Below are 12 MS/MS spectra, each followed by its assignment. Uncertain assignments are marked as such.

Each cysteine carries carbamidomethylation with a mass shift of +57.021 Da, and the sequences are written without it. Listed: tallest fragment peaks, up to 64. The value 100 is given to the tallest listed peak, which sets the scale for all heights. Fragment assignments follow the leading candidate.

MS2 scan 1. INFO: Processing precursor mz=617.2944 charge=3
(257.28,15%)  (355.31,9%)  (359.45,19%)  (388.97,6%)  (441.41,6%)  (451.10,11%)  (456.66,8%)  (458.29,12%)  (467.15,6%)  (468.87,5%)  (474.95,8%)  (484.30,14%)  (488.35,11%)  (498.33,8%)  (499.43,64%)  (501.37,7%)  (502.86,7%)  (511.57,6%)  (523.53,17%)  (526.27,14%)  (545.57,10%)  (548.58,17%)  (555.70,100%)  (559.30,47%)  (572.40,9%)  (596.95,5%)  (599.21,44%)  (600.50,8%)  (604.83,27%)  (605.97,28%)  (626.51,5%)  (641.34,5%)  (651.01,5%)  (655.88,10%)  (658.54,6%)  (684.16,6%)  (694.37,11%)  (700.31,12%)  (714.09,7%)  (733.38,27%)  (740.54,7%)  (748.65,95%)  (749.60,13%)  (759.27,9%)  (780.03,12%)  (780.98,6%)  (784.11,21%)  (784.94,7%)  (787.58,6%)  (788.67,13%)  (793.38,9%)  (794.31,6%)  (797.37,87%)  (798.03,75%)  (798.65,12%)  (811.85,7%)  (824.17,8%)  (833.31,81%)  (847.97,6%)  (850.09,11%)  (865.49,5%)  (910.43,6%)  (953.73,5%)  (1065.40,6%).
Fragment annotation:
458.29  y4
572.40  y5 +N
355.31  y6++ +H
797.37  y14++
833.31  y15++ +A
555.70  y15+++
559.30  b16+++
784.11  y15-H3PO4++
847.97  y16-H3PO4++
780.03  b15-H2O++
257.28  b3 or y2-NH3
499.43  y14-H3PO4+++ or y13+++
700.31  b7-NH3 or y13-H3PO4++
748.65  y13++ or y14-H3PO4++
Best match: GQAPVS[+79.9663]PSHISHNPSVR
Confidence: tentative, 40%
Could also be: GQAPVSPS[+79.9663]HISHNPSVR - speculative, 30%; GQAPVSPSHIS[+79.9663]HNPSVR - speculative, 25%

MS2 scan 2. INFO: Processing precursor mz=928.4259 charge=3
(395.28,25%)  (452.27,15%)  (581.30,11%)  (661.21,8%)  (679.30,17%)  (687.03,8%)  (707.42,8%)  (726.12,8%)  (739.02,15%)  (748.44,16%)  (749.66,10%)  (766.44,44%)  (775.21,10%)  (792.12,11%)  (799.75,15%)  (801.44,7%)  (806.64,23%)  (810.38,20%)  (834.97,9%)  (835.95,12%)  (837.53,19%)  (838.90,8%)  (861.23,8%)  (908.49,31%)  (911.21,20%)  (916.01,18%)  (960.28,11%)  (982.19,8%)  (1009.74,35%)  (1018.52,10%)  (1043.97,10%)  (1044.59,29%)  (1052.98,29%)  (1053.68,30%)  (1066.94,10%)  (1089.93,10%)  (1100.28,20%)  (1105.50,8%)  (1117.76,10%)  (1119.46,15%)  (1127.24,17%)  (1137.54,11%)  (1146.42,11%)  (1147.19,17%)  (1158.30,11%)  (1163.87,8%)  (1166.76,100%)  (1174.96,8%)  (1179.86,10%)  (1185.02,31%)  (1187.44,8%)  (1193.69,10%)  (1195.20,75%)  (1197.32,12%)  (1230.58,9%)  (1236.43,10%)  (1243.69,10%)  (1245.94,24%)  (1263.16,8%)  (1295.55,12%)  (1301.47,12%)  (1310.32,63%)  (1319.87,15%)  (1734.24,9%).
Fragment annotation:
395.28  y3 +TFK
452.27  y4 +G
766.44  y7 +SNL
837.53  y8 +A
908.49  y9 +A
1137.54  y12 +ASA
1193.69  y28++
679.30  b8
1018.52  b13
739.02  b19++
1009.74  b26++
1166.76  b29++ +SNL
1195.20  b30++ +G
1245.94  b31++ +T
748.44  y7-H2O
838.90  y19-H2O++
581.30  b8-H3PO4
661.21  b8-H2O
1105.50  b16-H3PO4
775.21  b21-H3PO4++
1117.76  b29-H3PO4++
1310.32  b32-H2O++
810.38  b22-H3PO4++ or y18-H2O++
1043.97  b27-H2O++ or y25-H2O++
1052.98  b27++ or y25++
1146.42  b15 or b30-H3PO4++
1185.02  y28-NH3++ or y28-H2O++
Best match: GGPSVGGS[+79.9663]PGAGGAGGGESGLASAAASNLGTFK
Confidence: fair, 65%
Could also be: GGPS[+79.9663]VGGSPGAGGAGGGESGLASAAASNLGTFK - speculative, 10%; GGPSVGGSPGAGGAGGGES[+79.9663]GLASAAASNLGTFK - speculative, 10%

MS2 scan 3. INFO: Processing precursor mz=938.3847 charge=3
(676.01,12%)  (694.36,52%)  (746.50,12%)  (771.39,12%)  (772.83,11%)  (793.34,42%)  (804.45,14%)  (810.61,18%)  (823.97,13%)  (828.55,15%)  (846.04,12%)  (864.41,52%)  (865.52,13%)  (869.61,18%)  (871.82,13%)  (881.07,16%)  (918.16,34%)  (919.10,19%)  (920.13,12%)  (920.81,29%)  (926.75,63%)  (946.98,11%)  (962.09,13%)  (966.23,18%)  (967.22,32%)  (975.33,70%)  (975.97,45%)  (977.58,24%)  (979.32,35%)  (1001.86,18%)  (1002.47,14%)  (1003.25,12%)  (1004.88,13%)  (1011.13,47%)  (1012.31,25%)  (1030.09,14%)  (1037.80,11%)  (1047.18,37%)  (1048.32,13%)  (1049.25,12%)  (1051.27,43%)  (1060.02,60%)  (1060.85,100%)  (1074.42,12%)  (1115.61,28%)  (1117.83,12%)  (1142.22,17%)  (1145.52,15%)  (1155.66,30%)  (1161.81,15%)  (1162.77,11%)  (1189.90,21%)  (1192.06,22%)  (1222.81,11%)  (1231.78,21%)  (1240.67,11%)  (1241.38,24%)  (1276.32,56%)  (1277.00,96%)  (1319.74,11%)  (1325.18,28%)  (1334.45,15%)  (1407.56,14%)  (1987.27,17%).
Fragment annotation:
694.36  y6
793.34  y7 +V
864.41  y8 +A
977.58  y9 +L
918.16  y16++
967.22  y17++ +V
1047.18  y18++ +C
1161.81  y21++ +GTA
979.32  b10
1407.56  b13 +NS[+79.9663]F
975.33  b18++
1011.13  b19++ +A
1060.85  b20++ +V
1117.83  b21++ +D
1241.38  b23++ +M[+15.9949]V
1277.00  b24++ +A
1334.45  b25++ +D
846.04  b16-H2O++
926.75  b18-H3PO4++
962.09  b19-H3PO4++
1001.86  b19-H2O++
1325.18  b25-H2O++
865.52  y8 13C
Best match: TASCAGTACVNS[+79.9663]FGDEQLAVDM[+15.9949]VADK
Confidence: fair, 80%

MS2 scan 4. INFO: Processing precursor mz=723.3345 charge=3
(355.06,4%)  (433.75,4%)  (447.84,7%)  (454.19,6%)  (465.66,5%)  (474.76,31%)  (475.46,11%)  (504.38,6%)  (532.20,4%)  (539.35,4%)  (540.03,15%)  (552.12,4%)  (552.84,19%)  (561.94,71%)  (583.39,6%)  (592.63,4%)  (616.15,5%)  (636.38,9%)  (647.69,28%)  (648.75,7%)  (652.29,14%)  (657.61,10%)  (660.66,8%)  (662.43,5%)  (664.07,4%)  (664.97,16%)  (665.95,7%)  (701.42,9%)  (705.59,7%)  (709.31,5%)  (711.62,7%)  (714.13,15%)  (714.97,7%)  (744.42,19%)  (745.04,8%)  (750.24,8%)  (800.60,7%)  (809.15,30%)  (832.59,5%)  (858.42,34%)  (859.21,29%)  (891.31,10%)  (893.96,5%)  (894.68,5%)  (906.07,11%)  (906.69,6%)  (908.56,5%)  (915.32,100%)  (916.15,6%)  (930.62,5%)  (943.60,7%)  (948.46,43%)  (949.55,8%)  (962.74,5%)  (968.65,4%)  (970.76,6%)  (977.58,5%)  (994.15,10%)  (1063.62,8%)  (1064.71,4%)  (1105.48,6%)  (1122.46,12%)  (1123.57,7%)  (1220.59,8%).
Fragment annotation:
539.35  y5
636.38  y6 +P
948.46  y9 +PTN
474.76  y9++
1063.62  y10 +D
657.61  y12++ +HL
744.42  y14++ +SS
809.15  y15++ +E
540.03  y15+++
858.42  y16++ +V
915.32  y17++ +L
943.60  y18++ +G
994.15  y19++ +T
1105.48  b10
1220.59  b11 +D
906.07  y17-H2O++
454.19  b5-H3PO4
583.39  b6-H3PO4
447.84  b9-H3PO4++
504.38  b10-H3PO4++
1122.46  b11-H3PO4
561.94  b11-H3PO4++
962.74  b19-H3PO4++
949.55  y9 13C
1064.71  y10 13C
1123.57  b11-H3PO4 13C
Best match: T[+79.9663]TGLVESSHLDPTNPYSAAK
Confidence: tentative, 60%
Could also be: TT[+79.9663]GLVESSHLDPTNPYSAAK - tentative, 40%

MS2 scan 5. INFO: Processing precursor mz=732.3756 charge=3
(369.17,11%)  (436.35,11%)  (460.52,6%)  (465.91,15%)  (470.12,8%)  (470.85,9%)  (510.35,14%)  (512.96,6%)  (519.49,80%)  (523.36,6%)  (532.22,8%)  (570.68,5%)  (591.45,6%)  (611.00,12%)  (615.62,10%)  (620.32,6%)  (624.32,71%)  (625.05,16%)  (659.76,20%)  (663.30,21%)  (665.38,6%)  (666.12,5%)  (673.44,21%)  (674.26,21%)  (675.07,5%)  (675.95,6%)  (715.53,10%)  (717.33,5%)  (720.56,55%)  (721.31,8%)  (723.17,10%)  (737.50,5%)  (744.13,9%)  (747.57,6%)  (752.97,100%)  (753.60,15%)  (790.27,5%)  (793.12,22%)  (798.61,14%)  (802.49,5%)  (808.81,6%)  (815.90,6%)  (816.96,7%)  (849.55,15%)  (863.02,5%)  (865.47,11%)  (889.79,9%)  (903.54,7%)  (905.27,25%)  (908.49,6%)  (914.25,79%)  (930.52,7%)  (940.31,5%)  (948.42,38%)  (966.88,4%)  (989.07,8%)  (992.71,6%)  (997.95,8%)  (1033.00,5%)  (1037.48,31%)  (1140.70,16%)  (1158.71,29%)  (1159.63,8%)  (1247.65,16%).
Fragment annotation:
940.31  y8
1037.48  y9 +P
519.49  y9++
1247.65  y11 +PI
624.32  y11++
674.26  y12++ +V
752.97  y14++ +GT
865.47  y17++ +PGA
914.25  y18++ +P
997.95  y20++ +PA
369.17  b4
620.32  b7 +PPG
849.55  b10 +AGT
948.42  b11 +V
523.36  b12++ +P
1158.71  b13 +I
793.12  b17++
715.53  y13-H2O++
744.13  y14-H2O++
992.71  y21-H3PO4++
673.44  b8-H2O
930.52  b11-H2O
465.91  b11-H2O++
1140.70  b13-H2O
663.30  a8
1159.63  b13 13C
Best match: ISPAPPGAGTVPIPTDLPTS[+79.9663]AR
Confidence: tentative, 55%
Could also be: ISPAPPGAGTVPIPTDLPT[+79.9663]SAR - speculative, 35%; ISPAPPGAGTVPIPT[+79.9663]DLPTSAR - speculative, 10%

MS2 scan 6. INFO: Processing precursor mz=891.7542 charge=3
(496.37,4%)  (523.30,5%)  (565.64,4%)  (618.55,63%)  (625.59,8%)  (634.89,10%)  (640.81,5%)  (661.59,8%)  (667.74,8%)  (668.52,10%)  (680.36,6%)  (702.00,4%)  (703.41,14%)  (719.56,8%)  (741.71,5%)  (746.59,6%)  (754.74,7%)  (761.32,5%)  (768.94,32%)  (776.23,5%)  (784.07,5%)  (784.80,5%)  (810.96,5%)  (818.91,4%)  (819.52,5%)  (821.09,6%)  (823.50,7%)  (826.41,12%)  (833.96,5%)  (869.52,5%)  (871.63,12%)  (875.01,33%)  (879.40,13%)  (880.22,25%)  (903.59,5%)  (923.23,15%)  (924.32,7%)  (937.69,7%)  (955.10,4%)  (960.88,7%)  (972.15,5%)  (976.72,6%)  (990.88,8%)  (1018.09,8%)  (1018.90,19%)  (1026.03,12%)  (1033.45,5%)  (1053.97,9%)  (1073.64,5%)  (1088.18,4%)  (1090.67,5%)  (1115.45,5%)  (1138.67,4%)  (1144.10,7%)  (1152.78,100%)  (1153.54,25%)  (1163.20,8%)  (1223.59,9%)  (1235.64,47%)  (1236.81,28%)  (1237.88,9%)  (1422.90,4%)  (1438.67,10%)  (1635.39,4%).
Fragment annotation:
496.37  y4
680.36  y6 +LA
937.69  y9 +ADA
1138.67  y11 +SN
1235.64  y12 +P
618.55  y12++
703.41  y14++ +AV
903.59  y18++
1018.09  y20++ +DN
1152.78  y23++ +PTA
1438.67  b14
719.56  b15-H3PO4++
634.89  b12++ or y19-H2O+++
1053.97  b21++ or y21++
1236.81  y12 13C
Best match: TST[+79.9663]PTADNVATEAVPSNADALALHAR
Confidence: tentative, 45%
Could also be: T[+79.9663]STPTADNVATEAVPSNADALALHAR - speculative, 25%; TS[+79.9663]TPTADNVATEAVPSNADALALHAR - speculative, 20%; TSTPT[+79.9663]ADNVATEAVPSNADALALHAR - speculative, 5%

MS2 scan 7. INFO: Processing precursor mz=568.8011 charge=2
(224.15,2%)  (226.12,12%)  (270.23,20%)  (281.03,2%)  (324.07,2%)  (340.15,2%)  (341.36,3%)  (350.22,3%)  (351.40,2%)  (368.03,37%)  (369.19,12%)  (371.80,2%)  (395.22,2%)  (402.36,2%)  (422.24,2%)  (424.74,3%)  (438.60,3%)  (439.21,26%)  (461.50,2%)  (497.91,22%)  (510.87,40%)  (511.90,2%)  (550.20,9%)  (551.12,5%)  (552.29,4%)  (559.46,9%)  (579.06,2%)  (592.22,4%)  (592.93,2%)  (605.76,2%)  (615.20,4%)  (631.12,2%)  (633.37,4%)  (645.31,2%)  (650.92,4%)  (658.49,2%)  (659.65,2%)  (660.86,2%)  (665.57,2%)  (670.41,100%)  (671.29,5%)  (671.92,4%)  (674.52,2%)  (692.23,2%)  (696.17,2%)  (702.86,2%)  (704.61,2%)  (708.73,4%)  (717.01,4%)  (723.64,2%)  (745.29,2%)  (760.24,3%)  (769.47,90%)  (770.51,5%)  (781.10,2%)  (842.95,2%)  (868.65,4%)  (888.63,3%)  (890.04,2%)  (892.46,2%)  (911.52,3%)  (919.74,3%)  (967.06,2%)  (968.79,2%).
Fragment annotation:
670.41  y6
769.47  y7 +V
868.65  y8 +V
368.03  b3 +S[+79.9663]TV
270.23  b3-H3PO4
350.22  b3-H2O
892.46  b9-H3PO4
340.15  a3
439.21  a4
559.46  prec-H2O++
671.29  y6 13C
770.51  y7 13C
Best match: S[+79.9663]TVVPELLAK
Confidence: good, 90%
Could also be: ST[+79.9663]VVPELLAK - speculative, 5%
Monoisotopic mass: 1135.5890 Da
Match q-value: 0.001
Order not shown by the fragments: S1-T2, P5-K10

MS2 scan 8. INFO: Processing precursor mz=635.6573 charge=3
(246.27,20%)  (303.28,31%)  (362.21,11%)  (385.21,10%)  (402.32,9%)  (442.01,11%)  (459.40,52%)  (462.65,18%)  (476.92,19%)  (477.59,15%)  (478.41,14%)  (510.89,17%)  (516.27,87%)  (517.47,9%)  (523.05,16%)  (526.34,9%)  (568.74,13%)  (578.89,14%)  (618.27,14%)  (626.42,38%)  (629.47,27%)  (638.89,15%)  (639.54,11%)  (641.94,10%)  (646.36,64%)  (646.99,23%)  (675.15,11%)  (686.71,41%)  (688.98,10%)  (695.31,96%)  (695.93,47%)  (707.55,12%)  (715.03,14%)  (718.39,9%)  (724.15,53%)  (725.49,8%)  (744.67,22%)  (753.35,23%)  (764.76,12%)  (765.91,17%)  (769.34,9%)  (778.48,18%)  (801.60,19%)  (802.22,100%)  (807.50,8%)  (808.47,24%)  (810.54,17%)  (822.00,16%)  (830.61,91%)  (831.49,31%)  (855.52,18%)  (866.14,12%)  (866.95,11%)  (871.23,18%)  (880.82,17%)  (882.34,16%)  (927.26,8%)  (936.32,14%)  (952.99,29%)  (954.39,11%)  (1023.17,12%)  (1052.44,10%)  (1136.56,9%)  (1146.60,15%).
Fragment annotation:
246.27  y2 +AR
303.28  y3 +G
402.32  y4 +V
459.40  y5 +G
516.27  y6 +G
629.47  y7 +L
882.34  b9
638.89  b13++
695.31  b14++ +L
724.15  b15++ +G
802.22  b17++ +GV
830.61  b18++ +G
866.14  b19++ +A
646.36  b14-H3PO4++
686.71  b14-H2O++
675.15  b15-H3PO4++
753.35  b17-H3PO4++
476.92  y10++ or b11-H3PO4++
855.52  y9 or b10-H3PO4
Best match: NSVGSNS[+79.9663]GVAPLLLGGVGAR
Confidence: speculative, 35%
Could also be: NS[+79.9663]VGSNSGVAPLLLGGVGAR - speculative, 30%; NSVGS[+79.9663]NSGVAPLLLGGVGAR - speculative, 20%

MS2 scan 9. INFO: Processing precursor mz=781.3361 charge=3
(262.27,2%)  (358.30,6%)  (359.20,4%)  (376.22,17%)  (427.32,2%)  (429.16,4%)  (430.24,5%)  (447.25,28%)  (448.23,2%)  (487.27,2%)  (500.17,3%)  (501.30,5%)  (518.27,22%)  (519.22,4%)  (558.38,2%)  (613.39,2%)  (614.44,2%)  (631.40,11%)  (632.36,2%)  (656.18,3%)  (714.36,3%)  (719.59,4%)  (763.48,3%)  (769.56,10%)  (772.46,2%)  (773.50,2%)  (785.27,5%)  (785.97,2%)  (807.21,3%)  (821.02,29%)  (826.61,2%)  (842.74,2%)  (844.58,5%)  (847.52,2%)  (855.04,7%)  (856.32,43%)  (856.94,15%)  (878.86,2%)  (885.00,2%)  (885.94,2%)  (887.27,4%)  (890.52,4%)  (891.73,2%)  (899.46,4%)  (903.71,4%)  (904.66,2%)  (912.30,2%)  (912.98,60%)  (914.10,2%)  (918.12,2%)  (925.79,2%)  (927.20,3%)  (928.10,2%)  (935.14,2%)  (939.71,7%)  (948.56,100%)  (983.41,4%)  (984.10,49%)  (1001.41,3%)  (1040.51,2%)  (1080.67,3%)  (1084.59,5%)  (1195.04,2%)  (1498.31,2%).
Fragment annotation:
376.22  y3 +NSR
447.25  y4 +A
518.27  y5 +A
631.40  y6 +L
844.58  y9 +AAA
887.27  b8
1001.41  b9 +N
714.36  b13++
785.27  b15++ +AA
821.02  b16++ +A
856.32  b17++ +A
912.98  b18++ +L
948.56  b19++ +A
984.10  b20++ +A
1084.59  b22++ +NS
429.16  y4-H2O
430.24  y4-NH3
983.41  b9-H2O
847.52  b17-H2O++
899.46  b19-H3PO4++
935.14  b20-H3PO4++
448.23  y4 13C
519.22  y5 13C
632.36  y6 13C
Best match: AAS[+79.9663]SM[+15.9949]DLDNPEEAAAAALAANSR
Confidence: tentative, 50%
Could also be: AASS[+79.9663]M[+15.9949]DLDNPEEAAAAALAANSR - tentative, 45%

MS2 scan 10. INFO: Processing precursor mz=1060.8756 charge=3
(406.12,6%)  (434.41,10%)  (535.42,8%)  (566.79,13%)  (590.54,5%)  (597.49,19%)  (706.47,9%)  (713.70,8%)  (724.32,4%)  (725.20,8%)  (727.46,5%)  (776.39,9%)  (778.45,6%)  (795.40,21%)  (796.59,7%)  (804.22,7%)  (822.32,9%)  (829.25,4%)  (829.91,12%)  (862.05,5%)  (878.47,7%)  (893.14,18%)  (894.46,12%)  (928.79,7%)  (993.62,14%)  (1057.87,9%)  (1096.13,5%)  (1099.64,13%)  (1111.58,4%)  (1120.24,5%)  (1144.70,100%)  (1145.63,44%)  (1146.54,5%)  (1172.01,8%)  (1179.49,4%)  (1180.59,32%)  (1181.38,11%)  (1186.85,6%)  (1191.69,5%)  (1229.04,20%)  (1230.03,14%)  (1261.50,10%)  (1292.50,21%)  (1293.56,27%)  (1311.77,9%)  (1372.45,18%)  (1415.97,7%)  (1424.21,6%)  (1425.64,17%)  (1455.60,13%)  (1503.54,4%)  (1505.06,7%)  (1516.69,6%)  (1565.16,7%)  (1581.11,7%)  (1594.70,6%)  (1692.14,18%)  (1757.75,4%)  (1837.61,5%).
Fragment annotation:
597.49  y5
725.20  y6 +Q
1425.64  y12
1096.13  y19++
1144.70  y20++ +P
1180.59  y21++ +A
822.32  b8
893.14  b9 +A
878.47  b17++
1172.01  b22++
1229.04  b23++ +L
724.32  b8-H3PO4
804.22  b8-H2O
795.40  b9-H3PO4
829.91  b17-H3PO4++
1179.49  b23-H3PO4++
1292.50  b24++ or b25-H3PO4++
796.59  b9-H3PO4 13C
Best match: SAT[+79.9663]VNGLVAPPQQNQAVVLDPYLQPPEVR
Confidence: tentative, 45%
Could also be: S[+79.9663]ATVNGLVAPPQQNQAVVLDPYLQPPEVR - tentative, 45%

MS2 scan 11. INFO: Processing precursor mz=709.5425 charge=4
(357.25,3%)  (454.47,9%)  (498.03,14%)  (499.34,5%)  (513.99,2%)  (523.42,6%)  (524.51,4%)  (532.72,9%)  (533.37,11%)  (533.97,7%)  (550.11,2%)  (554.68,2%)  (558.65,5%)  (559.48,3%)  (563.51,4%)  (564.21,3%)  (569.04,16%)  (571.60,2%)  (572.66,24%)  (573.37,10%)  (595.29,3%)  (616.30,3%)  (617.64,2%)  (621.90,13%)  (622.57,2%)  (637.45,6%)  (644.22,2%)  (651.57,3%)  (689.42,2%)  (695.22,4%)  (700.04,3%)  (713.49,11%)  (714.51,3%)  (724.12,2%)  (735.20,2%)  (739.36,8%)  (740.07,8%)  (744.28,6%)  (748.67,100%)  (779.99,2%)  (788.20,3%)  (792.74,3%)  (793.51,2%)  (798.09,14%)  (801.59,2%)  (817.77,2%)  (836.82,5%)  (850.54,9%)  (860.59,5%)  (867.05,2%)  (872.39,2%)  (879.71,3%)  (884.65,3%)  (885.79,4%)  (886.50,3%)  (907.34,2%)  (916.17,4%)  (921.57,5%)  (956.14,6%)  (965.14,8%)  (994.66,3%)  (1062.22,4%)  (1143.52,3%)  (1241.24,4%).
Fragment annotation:
616.30  y6
713.49  y7 +P
454.47  y9++ +GH
994.66  y10 +S
498.03  y10++
533.37  y11++ +A
569.04  y12++ +A
748.67  y15++ +EDD
798.09  y16++ +V
532.72  y16+++
879.71  y17++ +Y
885.79  b16++
1143.52  b11-H3PO4
572.66  b11-H3PO4++
621.90  b12-H3PO4++
801.59  b15-H3PO4++
836.82  b16-H3PO4++
872.39  b17-H3PO4++
916.17  b18-H3PO4++
850.54  y8 or b15++
714.51  y7 13C
Best match: GGAAKDDES[+79.9663]S[+79.9663]YVEDDAASGHPGALLSR
Confidence: good, 90%
Could also be: GGAAKDDES[+79.9663]SY[+79.9663]VEDDAASGHPGALLSR - speculative, 5%
Monoisotopic mass: 2834.1433 Da
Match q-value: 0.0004
Order not shown by the fragments: G1-S10, E13-D15, G19-H20, G22-R27

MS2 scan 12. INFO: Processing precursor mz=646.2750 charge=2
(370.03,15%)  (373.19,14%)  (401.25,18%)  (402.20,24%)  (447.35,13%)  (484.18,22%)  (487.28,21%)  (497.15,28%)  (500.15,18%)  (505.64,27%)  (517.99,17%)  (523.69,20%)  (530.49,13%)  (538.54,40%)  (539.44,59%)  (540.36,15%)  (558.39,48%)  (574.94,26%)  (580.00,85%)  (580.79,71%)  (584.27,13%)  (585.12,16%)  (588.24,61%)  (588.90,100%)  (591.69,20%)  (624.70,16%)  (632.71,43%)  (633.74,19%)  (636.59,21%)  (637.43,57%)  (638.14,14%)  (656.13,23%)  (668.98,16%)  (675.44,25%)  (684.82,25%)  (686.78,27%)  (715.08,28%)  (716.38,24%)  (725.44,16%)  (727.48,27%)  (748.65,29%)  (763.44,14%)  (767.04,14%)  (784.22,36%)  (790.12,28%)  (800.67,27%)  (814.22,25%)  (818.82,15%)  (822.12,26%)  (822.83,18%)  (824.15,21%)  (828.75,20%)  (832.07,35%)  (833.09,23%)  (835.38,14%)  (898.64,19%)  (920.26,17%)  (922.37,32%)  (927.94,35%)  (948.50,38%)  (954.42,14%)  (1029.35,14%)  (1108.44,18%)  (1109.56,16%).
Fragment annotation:
585.12  y5
656.13  y6 +A
727.48  y7 +A
784.22  y8 +G
487.28  y5-H3PO4
558.39  y6-H3PO4
948.50  b10-H3PO4
1029.35  b10-NH3
637.43  prec-H2O++
Best match: LS[+79.9663]LNGAAS[+79.9663]TAAR
Confidence: tentative, 60%
Could also be: LS[+79.9663]LNGAAST[+79.9663]AAR - speculative, 35%

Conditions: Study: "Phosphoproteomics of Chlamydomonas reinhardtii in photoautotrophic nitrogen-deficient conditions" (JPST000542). The proteins had been digested by trypsin. MS instrument: LTQ Orbitrap. Fragment masses are of low resolution, good to about 0.5 m/z.